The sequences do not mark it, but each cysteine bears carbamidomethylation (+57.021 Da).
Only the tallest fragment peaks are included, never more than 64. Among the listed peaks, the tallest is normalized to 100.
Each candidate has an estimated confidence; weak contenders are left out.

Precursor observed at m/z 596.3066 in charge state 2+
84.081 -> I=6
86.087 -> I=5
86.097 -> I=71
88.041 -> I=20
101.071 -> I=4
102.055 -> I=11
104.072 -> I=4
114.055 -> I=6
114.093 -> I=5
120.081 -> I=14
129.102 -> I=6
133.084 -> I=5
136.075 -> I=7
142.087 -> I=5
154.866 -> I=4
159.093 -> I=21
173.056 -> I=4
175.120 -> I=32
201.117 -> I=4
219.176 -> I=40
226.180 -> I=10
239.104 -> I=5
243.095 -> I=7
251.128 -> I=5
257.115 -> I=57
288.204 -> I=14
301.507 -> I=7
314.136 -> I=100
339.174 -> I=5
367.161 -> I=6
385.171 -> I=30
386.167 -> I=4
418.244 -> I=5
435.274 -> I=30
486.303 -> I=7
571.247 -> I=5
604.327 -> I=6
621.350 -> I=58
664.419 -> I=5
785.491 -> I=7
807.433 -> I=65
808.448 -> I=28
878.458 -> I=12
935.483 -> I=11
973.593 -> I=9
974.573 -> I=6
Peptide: (+27.99)-LDGAWWFLR
Match confidence: 0.90
Mods: formylation on the N-terminus; Molecular formula: C59H78N14O13; Precursor mass error: +9.5 ppm; Intensity explained: 74%; From protein: Tubulointerstitial nephritis antigen-like (TINAGL1, Q9GZM7); Organism: Homo sapiens; Order not shown by the fragments: none
Interpreted peaks: 314.136 (b3); 86.097 (immonium L/I); 807.433 (y5); 621.350 (y4); 257.115 (b2); 175.120 (y1); 435.274 (y3); 385.171 (b4); 159.093 (immonium W); 88.041 (immonium D); 288.204 (y2); 120.081 (immonium F); 878.458 (y6); 935.483 (y7); 604.327 (y4-NH3); 367.161 (b4-H2O); 418.244 (y3-NH3); 571.247 (b5); 142.087 (b1); 239.104 (b2-H2O); 114.093 (a1); 173.056 (int(DG))

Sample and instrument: Sample species: Homo sapiens. The sample: material: kidney biopsy, formalin-fixed paraffin-embedded; clinical group: focal segmental glomerulosclerosis (children). Enzymatic digestion was performed using trypsin. Setup: Q Exactive HF, HCD.